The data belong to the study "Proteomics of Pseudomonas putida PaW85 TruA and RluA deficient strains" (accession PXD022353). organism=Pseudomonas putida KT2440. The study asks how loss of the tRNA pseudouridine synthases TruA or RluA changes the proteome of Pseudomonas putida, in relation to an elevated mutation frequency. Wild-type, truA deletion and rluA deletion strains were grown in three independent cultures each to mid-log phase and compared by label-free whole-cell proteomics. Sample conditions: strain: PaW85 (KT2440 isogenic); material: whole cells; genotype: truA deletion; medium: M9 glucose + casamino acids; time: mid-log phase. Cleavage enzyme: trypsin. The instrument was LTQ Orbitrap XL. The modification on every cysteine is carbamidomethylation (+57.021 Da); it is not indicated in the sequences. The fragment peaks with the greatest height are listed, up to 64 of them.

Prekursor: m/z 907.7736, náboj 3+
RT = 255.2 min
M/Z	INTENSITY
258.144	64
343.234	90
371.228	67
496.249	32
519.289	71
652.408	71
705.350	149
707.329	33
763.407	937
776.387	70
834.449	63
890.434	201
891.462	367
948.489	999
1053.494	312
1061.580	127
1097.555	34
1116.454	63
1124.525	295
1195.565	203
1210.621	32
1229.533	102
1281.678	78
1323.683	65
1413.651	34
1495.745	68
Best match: LHDMFNGDWLLALAAYNAGEGTVSR (very likely)
Modified residues: none
Formula: C121H181N33O37S
Explained intensity: 35%
Protein match: Membrane-bound lytic murein transglycosylase D (mltD, Q88FF2)
Residues: 195-219
Organism: Pseudomonas putida
Observed mass: 2720.299 Da
Marked peaks:
519.289: y5
705.350: y7
776.387: y8
890.434: y9
1053.494: y10
1124.525: y11
1195.565: y12
1116.454: b9
1229.533: b10
1413.651: b12
707.329: b12++
258.144: int(GTV)